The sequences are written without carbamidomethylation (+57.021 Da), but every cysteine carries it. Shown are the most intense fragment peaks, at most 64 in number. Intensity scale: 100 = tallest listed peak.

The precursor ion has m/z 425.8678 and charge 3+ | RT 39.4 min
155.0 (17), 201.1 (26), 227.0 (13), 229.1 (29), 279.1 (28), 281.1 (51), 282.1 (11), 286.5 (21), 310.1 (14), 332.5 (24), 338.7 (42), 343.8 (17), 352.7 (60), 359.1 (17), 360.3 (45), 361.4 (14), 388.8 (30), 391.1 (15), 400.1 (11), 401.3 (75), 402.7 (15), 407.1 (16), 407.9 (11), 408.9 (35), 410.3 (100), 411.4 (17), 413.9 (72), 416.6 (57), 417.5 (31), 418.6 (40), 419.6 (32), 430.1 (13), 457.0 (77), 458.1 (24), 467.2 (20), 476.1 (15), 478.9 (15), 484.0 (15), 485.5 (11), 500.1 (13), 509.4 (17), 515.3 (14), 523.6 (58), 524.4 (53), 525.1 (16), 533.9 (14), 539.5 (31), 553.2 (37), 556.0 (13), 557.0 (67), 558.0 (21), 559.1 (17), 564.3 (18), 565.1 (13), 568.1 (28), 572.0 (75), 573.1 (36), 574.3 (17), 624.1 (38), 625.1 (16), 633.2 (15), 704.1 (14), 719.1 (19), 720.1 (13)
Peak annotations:
- y2 +YK, 310.1
- y3 +F, 457.0
- y4 +D, 572.0
- y5 +F, 719.1
- y5^2, 360.3
- b5, 557.0
- b5^2, 279.1
- b6 +F, 704.1
- b6^2, 352.7
- b7^2 +D, 410.3
- y3 isotope, 458.1
- b5 isotope, 558.0
- y4 isotope, 573.1
Shortlist:
  KPDTDFDFYK, 99%
PTMs: none | Monoisotopic mass: 1274.5819 Da | Share of listed intensity explained: 31% | Cleavages seen: 4 of 9 | Order not fixed by the main ion series: K1-D5, Y9-K10

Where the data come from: Peptides were generated by digestion with trypsin. Tandem mass spectra were obtained by CID. Fragment tolerance: 0.5 m/z.